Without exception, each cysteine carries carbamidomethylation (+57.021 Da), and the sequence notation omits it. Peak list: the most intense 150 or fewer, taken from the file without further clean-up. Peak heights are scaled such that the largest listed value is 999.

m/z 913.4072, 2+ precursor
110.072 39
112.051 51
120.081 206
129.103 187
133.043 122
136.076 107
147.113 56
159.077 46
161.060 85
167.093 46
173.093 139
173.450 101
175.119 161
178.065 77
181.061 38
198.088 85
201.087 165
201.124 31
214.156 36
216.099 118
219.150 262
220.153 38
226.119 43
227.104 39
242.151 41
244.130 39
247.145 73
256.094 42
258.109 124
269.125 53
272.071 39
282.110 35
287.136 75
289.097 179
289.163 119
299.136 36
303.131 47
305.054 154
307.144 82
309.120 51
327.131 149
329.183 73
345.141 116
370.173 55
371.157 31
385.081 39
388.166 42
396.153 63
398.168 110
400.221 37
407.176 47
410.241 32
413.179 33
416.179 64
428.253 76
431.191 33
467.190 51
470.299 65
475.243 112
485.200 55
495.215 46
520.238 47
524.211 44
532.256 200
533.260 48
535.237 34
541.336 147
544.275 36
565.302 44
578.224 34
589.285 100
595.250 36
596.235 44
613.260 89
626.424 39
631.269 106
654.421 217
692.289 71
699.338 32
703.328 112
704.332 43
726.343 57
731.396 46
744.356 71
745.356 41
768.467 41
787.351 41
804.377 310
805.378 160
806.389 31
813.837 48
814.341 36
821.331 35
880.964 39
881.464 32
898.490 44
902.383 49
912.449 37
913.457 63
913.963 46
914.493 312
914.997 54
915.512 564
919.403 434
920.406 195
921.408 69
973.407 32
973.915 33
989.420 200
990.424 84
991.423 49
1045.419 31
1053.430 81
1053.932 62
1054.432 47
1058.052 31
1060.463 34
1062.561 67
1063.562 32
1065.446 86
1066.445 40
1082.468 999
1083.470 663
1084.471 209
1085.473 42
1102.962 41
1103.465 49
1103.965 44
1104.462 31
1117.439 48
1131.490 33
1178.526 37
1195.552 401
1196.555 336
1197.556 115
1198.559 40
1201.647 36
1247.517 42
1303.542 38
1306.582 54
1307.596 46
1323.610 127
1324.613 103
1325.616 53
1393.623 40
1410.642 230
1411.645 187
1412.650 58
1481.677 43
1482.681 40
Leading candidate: AEGSASQIYDTNNWNR
Match confidence: almost certain, 99%
Alternative assignments: none
Modifications: none | Molecular formula: C76H112N24O29 | Observed mass: 1824.800 Da | Order not shown by the fragments: A1-E2
Fragment matches: 1082.47 -> y8 | 1083.47 -> y8 isotope | 919.40 -> y7 | 1195.55 -> y9 | 1196.56 -> y9 isotope | 804.38 -> y6 | 1410.64 -> y11 | 1084.47 -> y8 2nd isotope | 920.41 -> y7 isotope | 1411.65 -> y11 isotope | 201.09 -> b2 | 175.12 -> y1 | 805.38 -> y6 isotope | 327.13 -> b4-H2O | 173.09 -> a2 | 1323.61 -> y10 | 258.11 -> b3 | 289.16 -> y2 | 216.10 -> internal-SQ | 345.14 -> b4 | 1197.56 -> y9 2nd isotope | 475.24 -> y3 | 703.33 -> y5 | 398.17 -> b5-H2O | 136.08 -> imm(Y) | 631.27 -> b7 | 1324.61 -> y10 isotope | 589.29 -> y4 | 613.26 -> b7-H2O | 1065.45 -> y8-NH3 | 198.09 -> internal-SQ-H2O | 287.14 -> internal-ASQ | 329.18 -> internal-SQI | 744.36 -> b8 | 921.41 -> y7 2nd isotope | 416.18 -> b5 | 1412.65 -> y11 2nd isotope | 726.34 -> b8-H2O | 485.20 -> b6-H2O | 1306.58 -> y10-NH3 | 1325.62 -> y10 2nd isotope | 269.13 -> internal-ASQ-H2O | 902.38 -> y7-NH3 | 520.24 -> internal-QIYD | 303.13 -> internal-GSAS | 159.08 -> internal-SA | 1307.60 -> y10-NH3 isotope | 704.33 -> y5 isotope | 1481.68 -> y12 | 1085.47 -> y8 3rd isotope | 787.35 -> y6-NH3 | 745.36 -> b8 isotope | 242.15 -> internal-QI | 1066.45 -> y8-NH3 isotope | 1393.62 -> y11-NH3 | 1482.68 -> y12 isotope | 1198.56 -> y9 3rd isotope | 400.22 -> internal-ASQI | 1178.53 -> y9-NH3 | 214.16 -> internal-QI-CO | 806.39 -> y6 2nd isotope

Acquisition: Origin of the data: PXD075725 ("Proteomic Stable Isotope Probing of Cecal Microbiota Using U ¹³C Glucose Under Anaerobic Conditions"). The protease used was trypsin. Acquired on Orbitrap Fusion Lumos with HCD.